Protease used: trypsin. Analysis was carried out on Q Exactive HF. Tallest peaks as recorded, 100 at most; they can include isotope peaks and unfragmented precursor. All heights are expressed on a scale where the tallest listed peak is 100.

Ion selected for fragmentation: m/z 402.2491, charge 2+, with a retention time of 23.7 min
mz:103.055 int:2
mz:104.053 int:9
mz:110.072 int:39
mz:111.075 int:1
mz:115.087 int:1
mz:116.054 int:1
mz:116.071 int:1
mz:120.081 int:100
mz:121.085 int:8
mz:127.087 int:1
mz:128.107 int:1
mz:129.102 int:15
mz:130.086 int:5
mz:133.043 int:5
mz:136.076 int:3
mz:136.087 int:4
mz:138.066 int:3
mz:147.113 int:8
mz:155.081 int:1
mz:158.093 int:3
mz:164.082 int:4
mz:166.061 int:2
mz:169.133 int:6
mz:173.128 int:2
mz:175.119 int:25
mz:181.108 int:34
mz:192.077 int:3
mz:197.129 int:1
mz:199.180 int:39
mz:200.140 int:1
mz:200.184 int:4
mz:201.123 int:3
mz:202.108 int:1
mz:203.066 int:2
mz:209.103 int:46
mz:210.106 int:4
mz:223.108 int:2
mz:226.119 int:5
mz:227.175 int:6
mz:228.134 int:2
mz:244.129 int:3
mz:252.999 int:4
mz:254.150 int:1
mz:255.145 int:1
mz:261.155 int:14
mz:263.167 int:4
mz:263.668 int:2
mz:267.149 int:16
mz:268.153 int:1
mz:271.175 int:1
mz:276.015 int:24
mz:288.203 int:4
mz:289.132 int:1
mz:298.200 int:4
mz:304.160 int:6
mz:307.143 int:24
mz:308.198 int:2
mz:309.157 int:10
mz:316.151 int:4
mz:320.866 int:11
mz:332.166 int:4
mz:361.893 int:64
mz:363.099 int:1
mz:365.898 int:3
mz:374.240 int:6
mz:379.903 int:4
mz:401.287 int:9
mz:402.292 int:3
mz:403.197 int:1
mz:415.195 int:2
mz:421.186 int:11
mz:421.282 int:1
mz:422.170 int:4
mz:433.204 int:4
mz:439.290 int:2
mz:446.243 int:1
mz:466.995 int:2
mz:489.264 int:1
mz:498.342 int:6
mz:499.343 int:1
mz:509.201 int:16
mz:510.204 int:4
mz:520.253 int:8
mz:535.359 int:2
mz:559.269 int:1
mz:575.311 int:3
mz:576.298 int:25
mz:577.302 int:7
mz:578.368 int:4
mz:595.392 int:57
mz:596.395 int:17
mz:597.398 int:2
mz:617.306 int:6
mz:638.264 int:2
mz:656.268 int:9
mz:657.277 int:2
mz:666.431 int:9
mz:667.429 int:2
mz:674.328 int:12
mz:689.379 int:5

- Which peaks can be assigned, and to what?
  595.392: y5+
209.103: b2+
110.072: imm(H)
181.108: a2+
175.119: y1+
596.395: y5+ M+1
666.431: y6+
498.342: y4+
210.106: b2+ M+1
298.200: y5++
578.368: y5-NH3+
288.203: y2+
158.093: y1-NH3+
667.429: y6+ M+1
308.198: int PPL
597.398: y5+ M+2
271.175: y2-NH3+
111.075: imm(H) M+1
202.108: b4++
499.343: y4+ M+1
421.282: int PPLL

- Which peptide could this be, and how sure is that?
  #1 HAPPLLR - 99%

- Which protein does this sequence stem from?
  Protein PRRC2A (Prrc2a, Q7TSC1), residues 772 to 778.

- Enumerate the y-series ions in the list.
  y1, y2, y4, y5 and y6.

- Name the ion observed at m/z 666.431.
  The ion y6+ accounts for m/z 666.431: the last 6 residues (APPLLR), charge 1+.

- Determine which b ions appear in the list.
  b2 and b4.